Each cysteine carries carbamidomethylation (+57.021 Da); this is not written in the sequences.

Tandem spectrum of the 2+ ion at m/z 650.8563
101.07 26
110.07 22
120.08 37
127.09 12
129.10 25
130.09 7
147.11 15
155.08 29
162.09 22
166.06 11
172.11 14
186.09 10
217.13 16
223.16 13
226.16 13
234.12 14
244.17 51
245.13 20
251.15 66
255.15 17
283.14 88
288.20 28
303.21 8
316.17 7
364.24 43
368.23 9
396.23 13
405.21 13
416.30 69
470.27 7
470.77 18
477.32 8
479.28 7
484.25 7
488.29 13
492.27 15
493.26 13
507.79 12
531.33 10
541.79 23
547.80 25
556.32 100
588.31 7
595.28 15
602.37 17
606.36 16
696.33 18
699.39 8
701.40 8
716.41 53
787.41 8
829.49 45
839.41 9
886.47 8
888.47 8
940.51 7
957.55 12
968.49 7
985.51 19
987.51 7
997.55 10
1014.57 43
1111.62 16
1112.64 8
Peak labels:
- 147.11: y1 +K
- 303.21: y2 +R
- 416.30: y3 +L
- 531.33: y4 +D
- 602.37: y5 +A
- 716.41: y6 +N
- 829.49: y7 +L
- 957.55: y8 +Q
- 479.28: y8 2+
- 1014.57: y9 +G
- 507.79: y9 2+
- 1111.62: y10 +P
- 556.32: y10 2+
- 129.10: y1-H2O
- 130.09: y1-NH3
- 470.27: y8-H2O 2+
- 470.77: y8-NH3 2+
- 997.55: y9-NH3
- 547.80: y10-NH3 2+
- 162.09: a1
- 316.17: a3
- 127.09: int. PG-CO
- 155.08: int. PG
- 186.09: int. GQ
- 283.14: int. PGQ
- 396.23: int. PGQL
- 101.07: imm. Q
- 120.08: imm. F
Suggested sequence: [Acetyl]-FPGQLNADLRK
How sure: confident, 99%
Lower-ranked matches: none in contention
Molecular formula: C58H93N17O17
Cleavages seen: 10 of 10
Measured neutral mass: 1299.698 Da
Order not shown by the fragments: none

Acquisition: Sample origin: Homo sapiens. Recorded for this sample: run type: fraction series; material: post-mortem brain tissue; clinical group: dementia; fraction: ERLIC fraction 04. The protein sample was treated with trypsin for digestion. The technique used to fragment the peptides was HCD.